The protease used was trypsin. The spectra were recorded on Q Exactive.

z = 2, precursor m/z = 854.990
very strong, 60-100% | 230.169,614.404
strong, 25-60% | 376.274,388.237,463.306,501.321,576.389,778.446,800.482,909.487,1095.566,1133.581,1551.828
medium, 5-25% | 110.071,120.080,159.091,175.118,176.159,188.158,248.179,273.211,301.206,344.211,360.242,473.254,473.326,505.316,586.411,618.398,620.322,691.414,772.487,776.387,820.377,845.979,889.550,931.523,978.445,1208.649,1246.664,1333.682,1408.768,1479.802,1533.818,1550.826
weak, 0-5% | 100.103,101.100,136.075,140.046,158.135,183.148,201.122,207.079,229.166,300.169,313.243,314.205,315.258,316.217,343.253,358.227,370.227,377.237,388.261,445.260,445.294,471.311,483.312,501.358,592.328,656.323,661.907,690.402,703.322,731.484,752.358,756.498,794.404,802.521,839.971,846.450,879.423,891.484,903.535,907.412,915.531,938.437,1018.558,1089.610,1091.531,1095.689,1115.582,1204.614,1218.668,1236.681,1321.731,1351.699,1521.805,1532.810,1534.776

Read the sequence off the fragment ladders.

At charge 2+, a precursor m/z of 854.990 gives a neutral mass of 1707.965 Da.

y series (read from the C-terminus; start 19.018, water plus a proton):
y1 376.274: +357.256 = K(+229.16)
y2 463.306: +87.032 = S
y3 576.389: +113.083 = L/I
y4 691.414: +115.025 = D
y5 778.446: +87.032 = S
y6 909.487: +131.041 = M
y7 1095.566: +186.079 = W
y8 1208.649: +113.083 = L/I
y9 1321.731: +113.082 = L/I
y10 1408.768: +87.037 = S
Last y -> MH+ (whole peptide): 300.20 = A with the terminal +229.16

b series, read from the N-terminus, starting from a proton (1.007):
b1 301.206: +300.199 = A with the terminal +229.16
b2 388.237: +87.031 = S
b3 501.321: +113.084 = L/I
b4 614.404: +113.083 = L/I
b5 800.482: +186.078 = W
b6 931.523: +131.041 = M
b7 1018.558: +87.035 = S
b8 1133.581: +115.023 = D
b9 1246.664: +113.083 = L/I
Gap from the last b ion to MH+ - H2O: 444.30 = perhaps K(+229.16) + S (order unknown)

The match is (tmt)-ASLLWMSDISK(tmt) (calculated mass 1707.964 Da). The steps do not tell L from I, so the letters chosen there are not shown by the ladders.

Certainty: near certain, 99%
Fragment annotation: intact tag = 230.169; b4 = 614.404; b3 = 501.321; y3 = 576.389; y7 = 1095.566; y1 = 376.274; b8 = 1133.581; b2 = 388.237; y6 = 909.487; y5 = 778.446; y2 = 463.306; b5 = 800.482; a3 = 473.326; b1 = 301.206; b6 = 931.523; y8 = 1208.649; a1 = 273.211; a4 = 586.411; y4 = 691.414; parent-H2O++ = 845.979; y10 = 1408.768; a5 = 772.487; b9 = 1246.664; imm(W) = 159.091; a2 = 360.242; y9 = 1321.731; b7 = 1018.558; b3-H2O = 483.312; b2-H2O = 370.227; int(SL) = 201.122; a9 = 1218.668; int(LW) = 300.169; y2-H2O = 445.294; y6-H2O = 891.484; int(SLL) = 314.205